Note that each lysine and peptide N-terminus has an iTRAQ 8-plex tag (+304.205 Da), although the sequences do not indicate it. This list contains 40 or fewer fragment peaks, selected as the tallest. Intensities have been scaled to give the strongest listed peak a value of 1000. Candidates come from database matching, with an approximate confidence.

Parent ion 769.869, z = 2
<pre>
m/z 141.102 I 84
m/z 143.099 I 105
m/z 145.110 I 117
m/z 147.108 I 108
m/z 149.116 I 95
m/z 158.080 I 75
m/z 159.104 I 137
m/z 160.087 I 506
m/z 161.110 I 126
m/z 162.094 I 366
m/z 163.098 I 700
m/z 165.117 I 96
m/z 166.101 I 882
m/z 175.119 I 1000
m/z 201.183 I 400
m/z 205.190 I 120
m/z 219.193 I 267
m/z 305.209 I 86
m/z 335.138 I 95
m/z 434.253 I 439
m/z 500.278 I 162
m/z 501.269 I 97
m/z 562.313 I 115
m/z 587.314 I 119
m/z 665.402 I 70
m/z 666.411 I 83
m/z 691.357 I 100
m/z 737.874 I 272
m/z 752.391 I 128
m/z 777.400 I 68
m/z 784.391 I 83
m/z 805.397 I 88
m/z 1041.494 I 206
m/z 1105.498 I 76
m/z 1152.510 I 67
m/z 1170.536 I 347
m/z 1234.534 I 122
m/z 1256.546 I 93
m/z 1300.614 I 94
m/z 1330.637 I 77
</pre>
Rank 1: EQENM(ox)SPLDR (probable, 90%)
PTMs: oxidation on M5
Share of listed intensity explained: 33%
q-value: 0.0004
Source protein: Mitochondrial import receptor subunit TOM70 (A0A3Q1EBJ6)
Residues: 74-83
Marked peaks: {"y1": 175.119, "b1": 434.253, "parent-CH4SO²⁺": 737.874, "y9-CH4SO": 1041.494, "y4": 500.278, "y5": 587.314, "b2": 562.313, "b3": 691.357, "b4": 805.397, "y7-CH4SO": 784.391, "y9": 1105.498, "a4": 777.400}

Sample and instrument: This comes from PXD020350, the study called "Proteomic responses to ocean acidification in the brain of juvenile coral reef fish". The sample originates from Acanthochromis polyacanthus. Recorded for this sample: material: whole brain; time: juvenile, 5 weeks old; extract: protein, tryptic peptides, SCX fractionated; mixed channels: control and elevated CO2 (short-term, long-term, inter-generational) for sensitive and tolerant parental phenotypes. Protein digestion was performed with trypsin. MS instrument: Q Exactive HF.